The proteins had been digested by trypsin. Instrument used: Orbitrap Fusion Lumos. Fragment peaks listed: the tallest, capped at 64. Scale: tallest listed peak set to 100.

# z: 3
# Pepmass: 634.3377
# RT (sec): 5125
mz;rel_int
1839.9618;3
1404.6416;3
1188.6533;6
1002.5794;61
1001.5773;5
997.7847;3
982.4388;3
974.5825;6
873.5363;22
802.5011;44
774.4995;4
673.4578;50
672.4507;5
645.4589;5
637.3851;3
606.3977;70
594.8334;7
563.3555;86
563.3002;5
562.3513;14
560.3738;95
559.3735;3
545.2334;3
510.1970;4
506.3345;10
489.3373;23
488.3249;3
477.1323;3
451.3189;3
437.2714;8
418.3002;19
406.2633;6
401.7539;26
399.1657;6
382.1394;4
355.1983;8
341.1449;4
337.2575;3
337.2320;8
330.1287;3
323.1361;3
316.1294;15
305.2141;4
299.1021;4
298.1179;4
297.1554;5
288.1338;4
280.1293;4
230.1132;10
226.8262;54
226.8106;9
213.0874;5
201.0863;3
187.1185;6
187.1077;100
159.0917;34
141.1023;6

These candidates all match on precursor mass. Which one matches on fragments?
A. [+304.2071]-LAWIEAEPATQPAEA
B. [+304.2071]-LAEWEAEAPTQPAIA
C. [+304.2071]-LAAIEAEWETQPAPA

Candidate C, [+304.2071]-LAAIEAEWETQPAPA. The b and y ion matches total 2 for A, 2 for B and 10 for C.

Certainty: secure
Annotated peaks:
- imm W, 159.0917
- y2, 187.1077
- internal EA, 201.0863
- internal TQ, 230.1132
- internal EW-CO, 288.1338
- internal QPA, 297.1554
- internal EW-H2O, 298.1179
- intact tag, 305.2141
- internal EW, 316.1294
- internal EAE, 330.1287
- y4, 355.1983
- b1, 418.3002
- b2, 489.3373
- internal WETQ, 545.2334
- b3, 560.3738
- a4, 645.4589
- b4, 673.4578
- b5, 802.5011
- b6, 873.5363
- a7, 974.5825
- b7, 1002.5794
- b8, 1188.6533